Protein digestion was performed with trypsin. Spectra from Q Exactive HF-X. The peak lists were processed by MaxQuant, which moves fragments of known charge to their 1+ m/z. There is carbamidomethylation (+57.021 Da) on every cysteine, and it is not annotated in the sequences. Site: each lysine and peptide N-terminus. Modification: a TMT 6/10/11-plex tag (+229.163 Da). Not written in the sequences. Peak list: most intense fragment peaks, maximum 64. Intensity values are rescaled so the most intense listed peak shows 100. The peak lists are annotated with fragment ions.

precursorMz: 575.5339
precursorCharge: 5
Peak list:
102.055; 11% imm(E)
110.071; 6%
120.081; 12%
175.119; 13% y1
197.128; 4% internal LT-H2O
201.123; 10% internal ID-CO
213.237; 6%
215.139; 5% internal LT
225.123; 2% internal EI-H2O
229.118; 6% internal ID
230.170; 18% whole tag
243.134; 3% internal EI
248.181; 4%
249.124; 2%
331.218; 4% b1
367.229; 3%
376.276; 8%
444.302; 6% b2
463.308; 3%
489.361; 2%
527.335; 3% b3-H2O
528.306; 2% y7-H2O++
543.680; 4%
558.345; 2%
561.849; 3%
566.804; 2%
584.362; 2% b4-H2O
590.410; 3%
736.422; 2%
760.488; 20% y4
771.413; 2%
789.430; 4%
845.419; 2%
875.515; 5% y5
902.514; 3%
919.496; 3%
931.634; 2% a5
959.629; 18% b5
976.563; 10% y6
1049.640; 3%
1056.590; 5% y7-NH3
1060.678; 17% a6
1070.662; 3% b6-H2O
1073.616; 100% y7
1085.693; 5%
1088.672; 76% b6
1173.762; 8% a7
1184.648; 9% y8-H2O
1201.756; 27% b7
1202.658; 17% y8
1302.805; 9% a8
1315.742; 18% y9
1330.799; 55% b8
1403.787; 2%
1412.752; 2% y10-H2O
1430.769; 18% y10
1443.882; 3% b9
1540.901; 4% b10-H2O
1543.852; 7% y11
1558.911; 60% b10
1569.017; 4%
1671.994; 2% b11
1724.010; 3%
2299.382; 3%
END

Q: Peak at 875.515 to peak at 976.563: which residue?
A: The residue mass of threonine (T) is 101.048, which matches the gap of 101.048.

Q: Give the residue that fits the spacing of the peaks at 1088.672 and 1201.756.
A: The two peaks differ by 113.084; this matches leucine or isoleucine (L/I), residue mass 113.084.

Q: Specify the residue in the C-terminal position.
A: Arginine [R].

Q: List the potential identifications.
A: TLTGKEIEIDIEPTDKVER (99%)